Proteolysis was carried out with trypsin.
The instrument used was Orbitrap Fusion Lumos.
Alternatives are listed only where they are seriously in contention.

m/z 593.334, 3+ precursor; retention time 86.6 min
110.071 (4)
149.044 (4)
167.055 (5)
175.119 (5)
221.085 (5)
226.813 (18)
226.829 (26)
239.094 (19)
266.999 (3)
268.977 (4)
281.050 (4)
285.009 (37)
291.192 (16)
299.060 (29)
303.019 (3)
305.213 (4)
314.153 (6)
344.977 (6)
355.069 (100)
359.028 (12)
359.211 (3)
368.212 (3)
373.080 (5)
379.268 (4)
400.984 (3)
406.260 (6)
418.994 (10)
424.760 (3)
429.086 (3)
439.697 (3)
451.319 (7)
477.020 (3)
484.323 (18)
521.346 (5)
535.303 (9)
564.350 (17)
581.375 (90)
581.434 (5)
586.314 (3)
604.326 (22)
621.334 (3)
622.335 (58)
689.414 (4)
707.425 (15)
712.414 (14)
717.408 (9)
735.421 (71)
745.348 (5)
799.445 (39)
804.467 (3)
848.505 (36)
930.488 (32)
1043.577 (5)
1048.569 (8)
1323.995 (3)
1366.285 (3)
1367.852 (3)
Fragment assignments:
  175.119 y1 +R
  484.323 y4 +PLV
  581.375 y5 +P
  291.192 y5²⁺
  712.414 y6 +M
  799.445 y7 +S
  930.488 y8 +M
  1043.577 y9 +L
  406.260 b1 +(tmtpro)-T
  535.303 b2 +E
  622.335 b3 +S
  735.421 b4 +I
  848.505 b5 +L
  564.350 y5-NH3
  604.326 b3-H2O
  717.408 b4-H2O
  1048.569 b7-H2O
  707.425 a4
  305.213 whole tag
Matches:
- (tmtpro)-TESILMSMPPLVR: 99%
Elemental formula: C72[13C]7H137N17[15N]2O22S2
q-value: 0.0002
Neutral mass: 1776.980 Da